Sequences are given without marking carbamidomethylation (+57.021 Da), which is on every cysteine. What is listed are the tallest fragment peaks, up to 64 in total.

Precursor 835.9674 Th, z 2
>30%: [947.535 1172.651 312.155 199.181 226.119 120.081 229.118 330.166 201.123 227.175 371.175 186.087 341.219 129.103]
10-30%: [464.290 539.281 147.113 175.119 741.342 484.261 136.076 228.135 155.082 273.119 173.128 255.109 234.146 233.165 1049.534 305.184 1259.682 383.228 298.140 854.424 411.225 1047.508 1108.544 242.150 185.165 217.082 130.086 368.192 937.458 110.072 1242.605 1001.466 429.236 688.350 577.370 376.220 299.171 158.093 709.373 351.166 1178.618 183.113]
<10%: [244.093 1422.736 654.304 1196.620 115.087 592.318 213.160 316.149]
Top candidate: LLNASPQPCLIGFLK
Estimated probability: 99%
Modifications: only the fixed ones
Chemical formula: C77H127N19O20S
Cleavages seen: 8 of 14
Peaks accounted for:
147.113,y1
464.290,y4
577.370,y5
947.535,y8
1172.651,y10
1259.682,y11
227.175,b2
341.219,b3
129.103,y1-H2O
130.086,y1-NH3
199.181,a2
255.109,int NAS-H2O
273.119,int NAS
299.171,int LNA
371.175,int PCL
484.261,int PCLI
688.350,int PCLIGF
709.373,int PQPCLI
120.081,imm. F

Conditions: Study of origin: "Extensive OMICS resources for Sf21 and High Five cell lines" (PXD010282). Species listed for the study: Spodoptera frugiperda and Trichoplusia ni. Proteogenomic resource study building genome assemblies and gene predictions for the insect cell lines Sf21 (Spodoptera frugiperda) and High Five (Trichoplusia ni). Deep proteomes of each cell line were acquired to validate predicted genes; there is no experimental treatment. Sample details: strain: Sf21; material: cells; extract: tryptic peptides, high pH reversed-phase prefractionated; method: MaxQuant Andromeda peak list, HCD FTMS. Digestion: trypsin. The peak lists were processed by MaxQuant, which moves fragments of known charge to their 1+ m/z.